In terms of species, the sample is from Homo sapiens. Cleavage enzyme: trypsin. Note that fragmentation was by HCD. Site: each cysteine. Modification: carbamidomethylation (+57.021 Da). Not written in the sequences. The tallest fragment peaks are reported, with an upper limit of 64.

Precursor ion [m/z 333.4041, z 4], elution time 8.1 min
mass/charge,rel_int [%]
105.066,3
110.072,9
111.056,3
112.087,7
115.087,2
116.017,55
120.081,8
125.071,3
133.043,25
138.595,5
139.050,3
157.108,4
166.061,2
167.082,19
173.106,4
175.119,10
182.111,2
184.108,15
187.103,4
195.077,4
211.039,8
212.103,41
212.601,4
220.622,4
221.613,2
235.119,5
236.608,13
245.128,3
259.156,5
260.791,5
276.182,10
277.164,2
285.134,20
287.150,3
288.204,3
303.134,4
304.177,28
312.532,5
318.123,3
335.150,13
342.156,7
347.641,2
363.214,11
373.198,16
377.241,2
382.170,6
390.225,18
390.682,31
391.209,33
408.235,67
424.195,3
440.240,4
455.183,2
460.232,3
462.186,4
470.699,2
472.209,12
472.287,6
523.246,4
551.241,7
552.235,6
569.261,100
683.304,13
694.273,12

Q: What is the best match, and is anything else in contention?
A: RFSCPNPHCR (secure, 99%)

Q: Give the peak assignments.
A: 175.119: y1+ | 335.150: y2+ | 472.209: y3+ | 236.608: y3++ | 569.261: y4+ | 285.134: y4++ | 683.304: y5+ | 342.156: y5++ | 390.682: y6++ | 260.791: y6+++ | 470.699: y7++ | 304.177: b2+ | 391.209: b3+ | 551.241: b4+ | 157.108: y1-H2O+ | 318.123: y2-NH3+ | 455.183: y3-NH3+ | 552.235: y4-NH3+ | 382.170: y6-NH3++ | 462.186: y7-NH3++ | 287.150: b2-NH3+ | 373.198: b3-H2O+ | 187.103: b3-H2O++ | 276.182: a2+ | 363.214: a3+ | 523.246: a4+ | 184.108: internal PN-CO | 212.103: internal PN | 235.119: internal PH | 110.072: immonium H | 112.087: immonium R-NH3 | 120.081: immonium F | 133.043: immonium C(cam)

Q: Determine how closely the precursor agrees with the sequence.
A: The theoretical value, m/z 333.4027, yields a relative error of +4.0 ppm.

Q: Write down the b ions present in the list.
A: b2, b3 and b4.

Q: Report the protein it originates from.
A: E3 ubiquitin-protein ligase RNF216 (RNF216, Q9NWF9), residues 620 to 629.